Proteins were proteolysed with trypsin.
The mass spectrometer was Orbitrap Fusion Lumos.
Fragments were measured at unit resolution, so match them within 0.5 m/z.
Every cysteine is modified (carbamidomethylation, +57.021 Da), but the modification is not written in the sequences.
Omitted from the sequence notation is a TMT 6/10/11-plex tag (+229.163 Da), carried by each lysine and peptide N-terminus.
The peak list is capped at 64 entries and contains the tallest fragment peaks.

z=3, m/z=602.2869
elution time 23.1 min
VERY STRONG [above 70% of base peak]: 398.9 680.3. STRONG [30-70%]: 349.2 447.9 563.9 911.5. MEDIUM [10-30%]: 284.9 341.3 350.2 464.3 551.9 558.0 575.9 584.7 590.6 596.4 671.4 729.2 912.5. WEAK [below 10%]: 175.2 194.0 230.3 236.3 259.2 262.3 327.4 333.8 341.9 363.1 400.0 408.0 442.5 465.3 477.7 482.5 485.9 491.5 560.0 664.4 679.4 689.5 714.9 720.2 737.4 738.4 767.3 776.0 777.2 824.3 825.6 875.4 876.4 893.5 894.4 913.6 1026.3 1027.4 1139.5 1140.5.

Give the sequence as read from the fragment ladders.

The precursor at m/z 602.2869, charge 3+, has a neutral mass of 1803.839 Da.

y series | from C-terminus | start H2O + H+ (19.018):
y1 175.2: +156.2 = R
y2 262.3: +87.1 = S
y3 349.2: +86.9 = S
y4 464.3: +115.1 = D
y6 737.4: +273.1 = possibly C(+57.02) + L/I, or S + W
y7 824.3: +86.9 = S
y8 911.5: +87.2 = S
y9 1026.3: +114.8 = D
y10 1139.5: +113.2 = L/I
Mass difference, last y ion to MH+: 665.3 = a stretch of undetermined residues

The steps fix [665.3 Da]LDSS[273.1 Da]DSSR, where a mass stands for residues that they leave open. Leu and Ile weigh the same, so both are written L.

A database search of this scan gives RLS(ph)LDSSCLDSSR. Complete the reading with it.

Gap 665.3 -> (tmt)-RLS(ph) (665.346)
Gap 273.1 -> C(cam)L (273.115)
Its calculated mass is 1803.839 Da, and the precursor gives 1803.839.

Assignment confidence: 99%
Peak labels: 175.2 [y1], 262.3 [y2], 349.2 [y3], 464.3 [y4], 737.4 [y6], 824.3 [y7], 911.5 [y8], 1026.3 [y9], 1139.5 [y10], 333.8 [b3(2+)], 447.9 [b5(2+)], 491.5 [b6(2+)], 671.4 [b9(2+)], 729.2 [b10(2+)], 893.5 [y8-18], 284.9 [b3-98(2+)], 341.3 [b4-98(2+)], 398.9 [b5-98(2+)], 442.5 [b6-98(2+)], 485.9 [b7-98(2+)], 680.3 [b10-98(2+)], 767.3 [b12-98(2+)], 482.5 [b6-18(2+) or b2-17], 596.4 [parent-18(3+)], 350.2 [y3 M+1], 465.3 [y4 M+1], 738.4 [y6 M+1], 912.5 [y8 M+1], 1140.5 [y10 M+1]